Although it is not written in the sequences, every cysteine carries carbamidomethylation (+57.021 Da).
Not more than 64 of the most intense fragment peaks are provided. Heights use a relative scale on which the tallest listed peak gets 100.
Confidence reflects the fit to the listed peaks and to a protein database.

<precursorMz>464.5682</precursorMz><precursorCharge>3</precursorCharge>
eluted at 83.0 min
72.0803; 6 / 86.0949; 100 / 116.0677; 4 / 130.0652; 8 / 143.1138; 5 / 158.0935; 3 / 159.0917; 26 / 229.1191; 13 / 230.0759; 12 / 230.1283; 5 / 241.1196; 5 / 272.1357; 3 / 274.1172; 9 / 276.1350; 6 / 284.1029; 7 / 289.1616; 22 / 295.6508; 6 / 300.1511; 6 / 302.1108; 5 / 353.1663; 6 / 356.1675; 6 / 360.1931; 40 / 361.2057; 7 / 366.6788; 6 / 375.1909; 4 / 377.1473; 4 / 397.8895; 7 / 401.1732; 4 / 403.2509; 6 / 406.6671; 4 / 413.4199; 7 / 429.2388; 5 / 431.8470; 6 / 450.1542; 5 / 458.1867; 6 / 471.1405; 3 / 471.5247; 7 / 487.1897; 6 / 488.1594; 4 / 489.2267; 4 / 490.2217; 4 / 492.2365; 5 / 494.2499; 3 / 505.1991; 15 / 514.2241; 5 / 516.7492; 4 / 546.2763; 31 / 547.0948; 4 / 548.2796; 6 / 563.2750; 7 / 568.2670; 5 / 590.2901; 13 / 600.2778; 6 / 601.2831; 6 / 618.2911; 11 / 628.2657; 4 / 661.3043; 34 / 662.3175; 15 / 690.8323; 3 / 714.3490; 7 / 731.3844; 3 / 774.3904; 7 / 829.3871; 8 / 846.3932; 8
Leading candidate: QFNDILDWAGGR [probable]
Precursor error: +14.2 ppm; Intensity explained: 64%; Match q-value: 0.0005; Source protein: A-type ATP synthase subunit C (atpC, I3R1C9); Residues: 77-88; Organism: Haloferax mediterranei; Neutral mass: 1390.683 Da; Order not shown by the fragments: Q1-F2, N3-D4, G10-R12
Fragment assignments:
72.0803; 6 <unknown> / 86.0949; 100 <immonium L/I> / 116.0677; 4 <unknown> / 130.0652; 8 <unknown> / 143.1138; 5 <unknown> / 158.0935; 3 <y1-NH3> / 159.0917; 26 <immonium W> / 229.1191; 13 <int. DI> / 230.0759; 12 <int. ND> / 230.1283; 5 <unknown> / 241.1196; 5 <unknown> / 272.1357; 3 <y3-NH3> / 274.1172; 9 <int. DW-CO> / 276.1350; 6 <b2> / 284.1029; 7 <unknown> / 289.1616; 22 <y3> / 295.6508; 6 <unknown> / 300.1511; 6 <unknown> / 302.1108; 5 <int. DW> / 353.1663; 6 <unknown> / 356.1675; 6 <unknown> / 360.1931; 40 <y4> / 361.2057; 7 <unknown> / 366.6788; 6 <unknown> / 375.1909; 4 <unknown> / 377.1473; 4 <int. FND> / 397.8895; 7 <unknown> / 401.1732; 4 <unknown> / 403.2509; 6 <unknown> / 406.6671; 4 <unknown> / 413.4199; 7 <unknown> / 429.2388; 5 <unknown> / 431.8470; 6 <unknown> / 450.1542; 5 <unknown> / 458.1867; 6 <unknown> / 471.1405; 3 <unknown> / 471.5247; 7 <unknown> / 487.1897; 6 <b4-H2O> / 488.1594; 4 <unknown> / 489.2267; 4 <unknown> / 490.2217; 4 <unknown> / 492.2365; 5 <unknown> / 494.2499; 3 <unknown> / 505.1991; 15 <b4> / 514.2241; 5 <unknown> / 516.7492; 4 <unknown> / 546.2763; 31 <y5> / 547.0948; 4 <unknown> / 548.2796; 6 <unknown> / 563.2750; 7 <unknown> / 568.2670; 5 <unknown> / 590.2901; 13 <a5> / 600.2778; 6 <b5-H2O> / 601.2831; 6 <unknown> / 618.2911; 11 <b5> / 628.2657; 4 <unknown> / 661.3043; 34 <y6> / 662.3175; 15 <unknown> / 690.8323; 3 <unknown> / 714.3490; 7 <b6-NH3> / 731.3844; 3 <b6> / 774.3904; 7 <y7> / 829.3871; 8 <b7-NH3> / 846.3932; 8 <b7>

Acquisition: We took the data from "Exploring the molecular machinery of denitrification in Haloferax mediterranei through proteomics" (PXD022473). The analysed material came from Haloferax mediterranei ATCC 33500. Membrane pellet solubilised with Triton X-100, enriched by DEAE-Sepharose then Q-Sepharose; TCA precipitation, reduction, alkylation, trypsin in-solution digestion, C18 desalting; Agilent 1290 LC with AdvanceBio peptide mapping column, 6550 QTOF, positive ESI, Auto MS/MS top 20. Recorded for this sample: strain: R-4 (ATCC 33500); material: membrane fraction (detergent micelles); genotype: wild type; treatment: anaerobic with 50 mM nitrate (denitrifying); time: 6 days anaerobic incubation; medium: 20% salt water with 0.5% yeast extract; extract: Triton X-100 solubilised membrane proteins; method: reversed-phase peptide LC, positive ESI QTOF, Auto MS/MS. Proteins were digested with trypsin. Fragmentation was carried out by CID.